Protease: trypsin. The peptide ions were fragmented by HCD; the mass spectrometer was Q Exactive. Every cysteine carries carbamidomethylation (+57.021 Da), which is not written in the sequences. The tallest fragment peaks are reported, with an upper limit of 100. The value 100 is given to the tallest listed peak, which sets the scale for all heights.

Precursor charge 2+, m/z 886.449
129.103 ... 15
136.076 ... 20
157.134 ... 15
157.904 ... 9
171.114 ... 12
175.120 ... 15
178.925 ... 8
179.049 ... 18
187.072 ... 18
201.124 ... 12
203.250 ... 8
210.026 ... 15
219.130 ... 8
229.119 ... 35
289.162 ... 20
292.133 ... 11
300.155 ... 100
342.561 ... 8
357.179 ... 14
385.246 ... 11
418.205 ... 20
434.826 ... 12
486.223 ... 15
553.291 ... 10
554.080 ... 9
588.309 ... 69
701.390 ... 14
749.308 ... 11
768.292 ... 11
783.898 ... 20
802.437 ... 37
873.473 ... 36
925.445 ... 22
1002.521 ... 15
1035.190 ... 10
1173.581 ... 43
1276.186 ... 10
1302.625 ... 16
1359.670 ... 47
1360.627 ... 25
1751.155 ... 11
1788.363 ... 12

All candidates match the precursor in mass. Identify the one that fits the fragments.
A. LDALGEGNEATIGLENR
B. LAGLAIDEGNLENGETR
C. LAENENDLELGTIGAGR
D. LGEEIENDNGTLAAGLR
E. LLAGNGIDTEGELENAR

Best fit: A
Matched b and y fragment ions: 13 for A, 1 for B, 2 for C, 3 for D and 1 for E.

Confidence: 0.99
Interpreted peaks: 300.155 = b_3, 588.309 = y_5, 1359.670 = y_13, 1173.581 = y_11, 802.437 = y_7, 873.473 = y_8, 229.119 = b_2, 418.205 = y_3, 289.162 = y_2, 187.072 = internal DA, 1302.625 = y_12, 175.120 = y_1, 1002.521 = y_9, 701.390 = y_6, 357.179 = internal LEN, 201.124 = a_2, 171.114 = internal LG, 385.246 = internal TIGL